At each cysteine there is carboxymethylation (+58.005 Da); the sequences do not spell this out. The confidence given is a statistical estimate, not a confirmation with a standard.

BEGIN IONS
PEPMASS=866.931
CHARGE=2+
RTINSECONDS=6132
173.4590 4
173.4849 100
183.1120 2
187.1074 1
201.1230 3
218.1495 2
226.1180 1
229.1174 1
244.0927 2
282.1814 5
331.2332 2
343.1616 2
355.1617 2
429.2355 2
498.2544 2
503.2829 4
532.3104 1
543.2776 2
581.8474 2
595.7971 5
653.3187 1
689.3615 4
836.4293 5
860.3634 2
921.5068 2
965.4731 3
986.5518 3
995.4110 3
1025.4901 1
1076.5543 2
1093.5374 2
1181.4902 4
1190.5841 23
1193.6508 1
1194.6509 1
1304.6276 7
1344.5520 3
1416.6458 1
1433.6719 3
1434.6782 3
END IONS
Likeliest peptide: LSVENPQEFWGDIAK - very strong, 99%
PTMs: none
Calculated monoisotopic mass: 1731.8468 Da
Share of listed intensity explained: 37%
Backbone bonds with an ion: 11 of 14
Observed mass: 1731.847 Da
Fragment annotation: 183.1120 = b2-H2O, 201.1230 = b2, 218.1495 = y2, 282.1814 = b3-H2O, 331.2332 = y3, 343.1616 = internal VEN, 355.1617 = internal PQE, 429.2355 = b4, 503.2829 = y5, 543.2776 = b5, 595.7971 = y10²⁺, 689.3615 = y6, 836.4293 = y7, 965.4731 = y8, 1093.5374 = y9, 1190.5841 = y10, 1304.6276 = y11, 1416.6458 = y12-NH3, 1433.6719 = y12, 1434.6782 = y12 iso1
Looks chimeric with: DAGFYWCLTNEDSR [z=2] - 244.0927 = b3, 995.4110 = y8, 1181.4902 = y9, 1344.5520 = y10

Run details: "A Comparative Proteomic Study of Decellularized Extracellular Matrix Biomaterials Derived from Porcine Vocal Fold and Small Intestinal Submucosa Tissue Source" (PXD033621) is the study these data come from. Species: Sus scrofa. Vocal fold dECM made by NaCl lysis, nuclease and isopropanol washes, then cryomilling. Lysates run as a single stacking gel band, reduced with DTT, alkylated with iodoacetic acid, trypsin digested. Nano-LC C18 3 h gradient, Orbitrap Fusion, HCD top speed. Recorded for this sample: material: vocal fold; treatment: decellularized. Digestion of the proteins employed trypsin. Acquired on Orbitrap Fusion.